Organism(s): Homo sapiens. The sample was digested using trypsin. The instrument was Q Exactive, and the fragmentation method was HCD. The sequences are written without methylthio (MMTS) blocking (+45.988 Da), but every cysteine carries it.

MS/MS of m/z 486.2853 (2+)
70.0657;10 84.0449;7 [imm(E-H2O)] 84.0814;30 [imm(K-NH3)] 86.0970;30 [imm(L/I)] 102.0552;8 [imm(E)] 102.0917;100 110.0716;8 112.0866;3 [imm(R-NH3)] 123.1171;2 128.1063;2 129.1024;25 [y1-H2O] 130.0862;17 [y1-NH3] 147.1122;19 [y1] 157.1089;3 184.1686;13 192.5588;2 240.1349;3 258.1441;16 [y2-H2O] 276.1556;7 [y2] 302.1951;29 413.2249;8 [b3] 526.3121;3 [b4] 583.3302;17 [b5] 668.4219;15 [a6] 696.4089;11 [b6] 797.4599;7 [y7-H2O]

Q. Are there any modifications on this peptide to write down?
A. No, none.

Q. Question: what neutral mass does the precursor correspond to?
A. 970.556 Da [(m/z − 1.00728) × 2].

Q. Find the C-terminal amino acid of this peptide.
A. K, lysine.

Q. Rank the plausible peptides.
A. RQQLGIEK
Confidence: firm

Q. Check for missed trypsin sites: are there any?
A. 1 altogether: after R1.

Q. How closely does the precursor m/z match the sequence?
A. +0.1 ppm, based on a calculated m/z of 486.2853.